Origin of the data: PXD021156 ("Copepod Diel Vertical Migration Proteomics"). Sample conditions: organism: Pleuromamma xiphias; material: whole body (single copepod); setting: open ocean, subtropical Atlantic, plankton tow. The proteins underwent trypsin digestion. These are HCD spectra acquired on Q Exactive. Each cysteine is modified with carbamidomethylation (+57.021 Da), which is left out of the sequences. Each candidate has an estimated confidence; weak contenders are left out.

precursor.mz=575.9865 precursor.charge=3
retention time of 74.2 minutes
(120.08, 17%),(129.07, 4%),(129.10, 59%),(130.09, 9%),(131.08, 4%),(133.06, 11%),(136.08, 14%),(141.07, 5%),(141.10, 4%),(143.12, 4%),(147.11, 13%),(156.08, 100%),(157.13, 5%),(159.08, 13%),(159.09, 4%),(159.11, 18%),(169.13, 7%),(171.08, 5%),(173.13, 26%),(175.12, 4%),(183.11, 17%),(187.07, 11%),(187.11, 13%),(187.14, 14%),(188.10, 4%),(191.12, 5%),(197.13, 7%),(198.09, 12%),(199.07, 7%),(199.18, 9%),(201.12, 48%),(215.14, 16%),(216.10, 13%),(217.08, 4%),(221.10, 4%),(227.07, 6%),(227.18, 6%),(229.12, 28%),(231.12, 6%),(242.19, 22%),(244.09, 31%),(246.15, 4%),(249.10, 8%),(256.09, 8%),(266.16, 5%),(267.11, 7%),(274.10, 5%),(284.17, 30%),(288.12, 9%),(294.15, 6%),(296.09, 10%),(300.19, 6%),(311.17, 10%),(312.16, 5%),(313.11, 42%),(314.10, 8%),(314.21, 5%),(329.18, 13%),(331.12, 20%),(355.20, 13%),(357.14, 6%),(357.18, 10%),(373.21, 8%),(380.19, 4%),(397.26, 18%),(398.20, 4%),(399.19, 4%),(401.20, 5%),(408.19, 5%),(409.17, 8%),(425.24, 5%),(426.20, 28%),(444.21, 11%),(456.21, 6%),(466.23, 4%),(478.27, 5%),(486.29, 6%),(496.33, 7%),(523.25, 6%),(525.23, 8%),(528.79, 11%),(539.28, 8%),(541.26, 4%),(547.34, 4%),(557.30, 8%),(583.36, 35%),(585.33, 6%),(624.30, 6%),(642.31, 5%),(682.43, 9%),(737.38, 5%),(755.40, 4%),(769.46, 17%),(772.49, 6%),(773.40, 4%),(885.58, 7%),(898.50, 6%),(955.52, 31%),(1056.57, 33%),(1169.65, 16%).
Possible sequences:
* IDQSILTGESVSVIKH | near certain
Modifications: none | Calculated mass: 1724.9309 Da | Matched intensity: 49% | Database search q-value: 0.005 | Neutral mass: 1724.938 Da
What each peak is: 156.08 is y(1) | 201.12 is a(2) | 229.12 is b(2) | 256.09 is int. GES-H2O | 266.16 is y(2)-H2O | 274.10 is int. GES | 284.17 is y(2) | 288.12 is int. TGE | 300.19 is int. SVI | 313.11 is int. DQS-H2O | 314.21 is int. SIL | 329.18 is a(3) | 331.12 is int. DQS | 357.18 is b(3) | 373.21 is int. SVSV | 397.26 is y(3) | 401.20 is int. LTGE | 426.20 is b(4)-H2O | 444.21 is b(4) | 478.27 is y(9)^2 | 496.33 is y(4) | 528.79 is y(10)^2 | 539.28 is b(5)-H2O | 557.30 is b(5) | 583.36 is y(5) | 585.33 is y(11)^2 | 682.43 is y(6) | 769.46 is y(7) | 898.50 is y(8) | 955.52 is y(9) | 1056.57 is y(10) | 1169.65 is y(11)